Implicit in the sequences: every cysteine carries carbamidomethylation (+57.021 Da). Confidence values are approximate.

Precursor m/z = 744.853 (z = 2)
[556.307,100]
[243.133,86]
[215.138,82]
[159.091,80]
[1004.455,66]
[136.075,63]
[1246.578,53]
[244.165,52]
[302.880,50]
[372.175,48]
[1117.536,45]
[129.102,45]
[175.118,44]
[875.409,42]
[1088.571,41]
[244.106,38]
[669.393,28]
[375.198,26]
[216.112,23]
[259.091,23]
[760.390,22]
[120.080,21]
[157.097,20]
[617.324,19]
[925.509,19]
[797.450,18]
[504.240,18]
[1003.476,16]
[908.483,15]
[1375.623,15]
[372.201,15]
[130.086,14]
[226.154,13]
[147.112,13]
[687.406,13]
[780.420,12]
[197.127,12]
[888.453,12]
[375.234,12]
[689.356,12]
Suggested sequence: IEELEEEIEAER
Certainty: 50%
Also possible: IEELEEELEAER, probability 50%
Leucine and isoleucine cannot be told apart here.
Neutral mass: 1487.691 Da
Peak annotations, taking the likeliest candidate: y1 = 175.118 | a2 = 215.138 | b2 = 243.133 | int. EE = 259.091 | b3 = 372.175 | y3 = 375.198 | y4 = 504.240 | y5 = 617.324 | y7 = 875.409 | y8 = 1004.455 | y9 = 1117.536 | y10 = 1246.578 | y11 = 1375.623

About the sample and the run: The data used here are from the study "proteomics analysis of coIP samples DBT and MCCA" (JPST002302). Sample origin: Mus musculus. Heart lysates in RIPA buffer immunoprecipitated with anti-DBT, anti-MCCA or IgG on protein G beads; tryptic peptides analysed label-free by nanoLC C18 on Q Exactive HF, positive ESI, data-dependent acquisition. The protease here was trypsin. MS2 fragmentation method: HCD.